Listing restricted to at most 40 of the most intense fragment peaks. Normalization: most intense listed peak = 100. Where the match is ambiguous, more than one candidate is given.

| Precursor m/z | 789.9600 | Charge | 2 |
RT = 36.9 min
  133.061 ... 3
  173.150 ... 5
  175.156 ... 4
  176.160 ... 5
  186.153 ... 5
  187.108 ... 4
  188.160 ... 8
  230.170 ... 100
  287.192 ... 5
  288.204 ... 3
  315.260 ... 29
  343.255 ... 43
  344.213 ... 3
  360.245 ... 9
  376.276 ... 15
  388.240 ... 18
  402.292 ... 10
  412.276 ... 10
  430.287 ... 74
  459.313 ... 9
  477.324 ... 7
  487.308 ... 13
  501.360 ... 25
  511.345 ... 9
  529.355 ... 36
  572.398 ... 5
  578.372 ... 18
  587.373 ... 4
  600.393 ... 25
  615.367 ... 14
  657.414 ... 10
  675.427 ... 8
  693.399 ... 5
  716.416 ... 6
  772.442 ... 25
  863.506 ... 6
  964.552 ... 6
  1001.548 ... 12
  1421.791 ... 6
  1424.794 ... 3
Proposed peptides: {"(+229.16)-GTVQTGLDTTK(+229.16)": "confident"}
Modified residues: a TMT 6/10/11-plex tag on the N-terminus and a TMT 6/10/11-plex tag on K11; Calculated mass: 1577.9030 Da; Intensity explained: 41%; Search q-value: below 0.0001; Species: Mus musculus; Residues the ladder does not order: G6-L7
Fragment assignments: {"230.170": "intact tag", "287.192": "b1", "360.245": "a2", "376.276": "y1", "388.240": "b2", "459.313": "a3", "477.324": "y2", "487.308": "b3", "578.372": "y3", "587.373": "a4", "615.367": "b4", "693.399": "y4", "716.416": "b5", "863.506": "y6", "964.552": "y7", "1001.548": "b8"}

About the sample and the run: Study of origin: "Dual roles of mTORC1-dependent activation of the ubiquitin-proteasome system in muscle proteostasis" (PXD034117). The specimen is from Mus musculus. Recorded for this sample: material: skeletal muscle. Enzyme used for proteolysis: trypsin. The instrument in this experiment was Q Exactive HF.